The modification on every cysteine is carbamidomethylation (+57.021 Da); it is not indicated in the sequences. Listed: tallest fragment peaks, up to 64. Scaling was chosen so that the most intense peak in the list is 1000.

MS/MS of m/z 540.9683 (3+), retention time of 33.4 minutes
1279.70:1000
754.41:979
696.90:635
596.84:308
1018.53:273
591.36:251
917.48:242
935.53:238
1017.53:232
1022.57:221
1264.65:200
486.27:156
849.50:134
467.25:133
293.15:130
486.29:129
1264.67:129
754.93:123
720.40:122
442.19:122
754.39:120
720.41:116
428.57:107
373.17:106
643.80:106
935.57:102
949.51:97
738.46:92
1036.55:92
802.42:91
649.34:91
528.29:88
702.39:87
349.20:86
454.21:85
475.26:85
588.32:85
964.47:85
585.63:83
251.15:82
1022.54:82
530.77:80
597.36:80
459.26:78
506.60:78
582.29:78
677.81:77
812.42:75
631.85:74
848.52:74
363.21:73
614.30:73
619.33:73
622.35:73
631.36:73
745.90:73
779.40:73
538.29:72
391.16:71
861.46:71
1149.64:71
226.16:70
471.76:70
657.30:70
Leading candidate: IDISGLSSKQ[Deamidated]PLHPK
Match confidence: 99%
Other possibilities: none close
Modified residues: deamidation on Q10
Theoretical neutral mass: 1619.8883 Da
Precursor mass error: -3.2 ppm
Explained intensity: 47%
Bonds covered: 8 of 14
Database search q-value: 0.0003
Order not fixed by the main ion series: G5-L6, S8-K9, P11-K15
Peak annotations:
1279.70:1000 [y12]
754.41:979 [y14++]
696.90:635 [y13++]
596.84:308 [y11++]
1018.53:273 [?]
591.36:251 [y5]
917.48:242 [?]
935.53:238 [y8]
1017.53:232 [?]
1022.57:221 [y9]
1264.65:200 [?]
486.27:156 [?]
849.50:134 [?]
467.25:133 [?]
293.15:130 [?]
486.29:129 [?]
1264.67:129 [?]
754.93:123 [?]
720.40:122 [y6]
442.19:122 [?]
754.39:120 [?]
720.41:116 [?]
428.57:107 [?]
373.17:106 [int(DISG)]
643.80:106 [?]
935.57:102 [?]
949.51:97 [?]
738.46:92 [?]
1036.55:92 [?]
802.42:91 [?]
649.34:91 [?]
528.29:88 [?]
702.39:87 [?]
349.20:86 [?]
454.21:85 [?]
475.26:85 [?]
588.32:85 [y11-NH3++]
964.47:85 [?]
585.63:83 [?]
251.15:82 [int(LH)]
1022.54:82 [?]
530.77:80 [?]
597.36:80 [?]
459.26:78 [y8-H2O++]
506.60:78 [?]
582.29:78 [?]
677.81:77 [?]
812.42:75 [?]
631.85:74 [y12-H2O++ isotope]
848.52:74 [?]
363.21:73 [y3-H2O]
614.30:73 [?]
619.33:73 [?]
622.35:73 [?]
631.36:73 [y12-H2O++]
745.90:73 [y14-NH3++]
779.40:73 [?]
538.29:72 [?]
391.16:71 [?]
861.46:71 [?]
1149.64:71 [?]
226.16:70 [?]
471.76:70 [?]
657.30:70 [?]

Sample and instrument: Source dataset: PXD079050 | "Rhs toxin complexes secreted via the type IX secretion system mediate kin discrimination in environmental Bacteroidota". Biological source: Chryseobacterium nematophagum. The sample: material: culture supernatant (secreted proteins); genotype: wild type; time: overnight culture; extract: TCA precipitation. Peptides were generated by digestion with trypsin. Acquired on timsTOF HT.